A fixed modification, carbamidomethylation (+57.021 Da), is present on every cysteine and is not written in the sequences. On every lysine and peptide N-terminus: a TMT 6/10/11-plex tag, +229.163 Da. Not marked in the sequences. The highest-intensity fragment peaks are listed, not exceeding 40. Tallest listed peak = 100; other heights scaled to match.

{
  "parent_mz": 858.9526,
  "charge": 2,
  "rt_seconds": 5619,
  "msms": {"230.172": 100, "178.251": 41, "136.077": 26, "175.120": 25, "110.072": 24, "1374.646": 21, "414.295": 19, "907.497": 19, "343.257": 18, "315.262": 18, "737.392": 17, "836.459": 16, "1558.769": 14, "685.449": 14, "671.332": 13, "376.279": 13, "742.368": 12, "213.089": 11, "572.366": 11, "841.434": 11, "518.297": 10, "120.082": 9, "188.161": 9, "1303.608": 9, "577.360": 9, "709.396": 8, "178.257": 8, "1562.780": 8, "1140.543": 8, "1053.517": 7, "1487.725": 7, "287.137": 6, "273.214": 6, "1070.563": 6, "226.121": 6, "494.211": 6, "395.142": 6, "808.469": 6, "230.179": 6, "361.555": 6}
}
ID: IAYCVAYETIER
Probability: 99%
Error: +8.8 ppm
Cleavages seen: 9 of 11
From protein: Aminotransferase (Dhaf_2311, B8FTA8)
Position in protein: 370-381
Neutral mass: 1715.891 Da
Order not fixed by the main ion series: T9-E11
Labelled peaks:
cleaved tag 230.17
immonium Y 136.08
y1 175.12
y11 1374.65
b2 414.30
b6 907.50
b1 343.26
a1 315.26
b4 737.39
b5 836.46
y4 518.30
y10 1303.61
b3 577.36
a4 709.40
y9 1140.54
y2-NH3 287.14
b7 1070.56
internal-AYCV 494.21
internal-AYC 395.14
a5 808.47

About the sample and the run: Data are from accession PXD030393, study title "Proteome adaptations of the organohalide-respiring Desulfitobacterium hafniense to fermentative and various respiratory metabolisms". The sample was obtained from Desulfitobacterium hafniense DCB-2. Proteins were digested with trypsin. Mass spectrometer: Orbitrap Fusion Lumos. Fragmentation method: HCD.